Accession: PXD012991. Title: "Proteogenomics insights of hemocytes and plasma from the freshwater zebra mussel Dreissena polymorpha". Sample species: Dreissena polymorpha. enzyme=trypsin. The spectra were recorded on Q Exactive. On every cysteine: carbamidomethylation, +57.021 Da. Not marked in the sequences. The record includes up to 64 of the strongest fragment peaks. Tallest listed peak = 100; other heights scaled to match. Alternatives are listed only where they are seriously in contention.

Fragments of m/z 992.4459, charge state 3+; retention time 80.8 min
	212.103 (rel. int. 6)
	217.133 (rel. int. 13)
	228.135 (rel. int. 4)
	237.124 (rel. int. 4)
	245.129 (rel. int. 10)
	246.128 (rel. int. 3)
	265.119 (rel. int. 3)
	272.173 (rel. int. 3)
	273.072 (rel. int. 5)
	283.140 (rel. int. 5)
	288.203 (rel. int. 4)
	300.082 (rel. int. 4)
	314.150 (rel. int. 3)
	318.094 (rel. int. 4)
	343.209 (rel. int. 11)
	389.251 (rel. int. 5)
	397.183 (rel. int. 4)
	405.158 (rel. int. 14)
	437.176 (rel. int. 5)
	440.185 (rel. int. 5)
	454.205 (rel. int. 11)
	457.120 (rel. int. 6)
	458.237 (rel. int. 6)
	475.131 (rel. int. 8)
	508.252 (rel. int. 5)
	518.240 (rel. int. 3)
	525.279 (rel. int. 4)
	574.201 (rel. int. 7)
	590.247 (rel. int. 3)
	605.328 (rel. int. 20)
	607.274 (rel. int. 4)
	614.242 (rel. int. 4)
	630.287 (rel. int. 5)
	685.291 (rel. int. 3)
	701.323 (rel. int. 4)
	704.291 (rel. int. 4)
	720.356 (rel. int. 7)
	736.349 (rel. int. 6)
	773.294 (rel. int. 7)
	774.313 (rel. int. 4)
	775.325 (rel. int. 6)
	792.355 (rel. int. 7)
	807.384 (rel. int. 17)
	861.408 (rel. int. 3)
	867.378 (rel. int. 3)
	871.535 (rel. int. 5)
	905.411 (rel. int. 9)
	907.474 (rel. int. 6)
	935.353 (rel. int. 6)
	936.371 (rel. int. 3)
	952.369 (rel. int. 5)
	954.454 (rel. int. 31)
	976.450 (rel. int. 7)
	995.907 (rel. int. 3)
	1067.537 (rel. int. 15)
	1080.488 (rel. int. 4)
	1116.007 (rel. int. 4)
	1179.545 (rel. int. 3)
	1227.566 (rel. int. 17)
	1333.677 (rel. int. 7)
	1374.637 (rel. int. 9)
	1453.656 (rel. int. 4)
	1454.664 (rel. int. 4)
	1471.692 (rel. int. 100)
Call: YTDNLNACPNANGVPFCLFSDSETLR
Chance of being right: 0.99
PTMs: only the fixed ones | Formula: C127H191N35O44S2 | Monoisotopic mass: 2974.3226 Da | Mass error: -2.2 ppm | Explained intensity: 66% | Cleavages seen: 13 of 25 | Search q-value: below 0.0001 | Protein: Uncharacterized protein (DPMN_001921, A0A9D4RQR9) | Position in protein: 193-218 | Observed mass: 2974.316 Da | Order not fixed by the main ion series: Y1-T2, D3-L5, N6-A7, C8-V14, S22-E23, L25-R26
Identified fragments: internal-PN = 212.103; internal-PF-CO = 217.133; internal-NL = 228.135; a2 = 237.124; internal-PF = 245.129; b2 = 265.119; internal-PNA = 283.140; y2 = 288.203; y3 = 389.251; internal-PNAN = 397.183; internal-PFC = 405.158; internal-PNANG = 454.205; internal-PFCL = 518.240; b5-NH3 = 590.247; y5 = 605.328; b5 = 607.274; b6-NH3 = 704.291; y6 = 720.356; y12^2 = 736.349; b7-NH3 = 775.325; b7 = 792.355; y7 = 807.384; b8-NH3 = 935.353; y8 = 954.454; y9 = 1067.537; y10 = 1227.566; y11 = 1374.637; y12-NH3 = 1454.664; y12 = 1471.692